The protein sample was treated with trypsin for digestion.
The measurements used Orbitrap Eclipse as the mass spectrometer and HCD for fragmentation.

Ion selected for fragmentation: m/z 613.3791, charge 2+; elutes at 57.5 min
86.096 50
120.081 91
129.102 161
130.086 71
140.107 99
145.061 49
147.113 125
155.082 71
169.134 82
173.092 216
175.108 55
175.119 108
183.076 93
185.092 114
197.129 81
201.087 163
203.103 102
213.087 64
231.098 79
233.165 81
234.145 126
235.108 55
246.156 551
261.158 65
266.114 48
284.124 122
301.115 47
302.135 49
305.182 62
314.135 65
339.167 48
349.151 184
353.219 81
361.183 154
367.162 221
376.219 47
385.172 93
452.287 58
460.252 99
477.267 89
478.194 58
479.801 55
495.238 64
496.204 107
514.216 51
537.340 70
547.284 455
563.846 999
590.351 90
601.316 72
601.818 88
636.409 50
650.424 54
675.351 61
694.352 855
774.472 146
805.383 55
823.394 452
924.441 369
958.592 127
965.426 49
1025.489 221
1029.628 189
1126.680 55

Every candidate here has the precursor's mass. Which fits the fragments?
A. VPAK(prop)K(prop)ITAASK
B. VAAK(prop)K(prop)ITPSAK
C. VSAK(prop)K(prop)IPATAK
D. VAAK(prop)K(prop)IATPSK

Best fit: A

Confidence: 90%
Annotated peaks: y1 = 147.113, y2 = 234.145, y3 = 305.182, y4 = 376.219, y5 = 477.267, y6 = 590.351, y7 = 774.472, y8 = 958.592, y8++ = 479.801, y9 = 1029.628, y10 = 1126.680, y10++ = 563.846, b2 = 197.129, b4 = 452.287, b5 = 636.409, y1-H2O = 129.102, y1-NH3 = 130.086, a2 = 169.134, int. PAK(prop) = 353.219, int. PAK(prop)K(prop) = 537.340, int. PAK(prop)K(prop)I = 650.424, immonium L/I = 86.096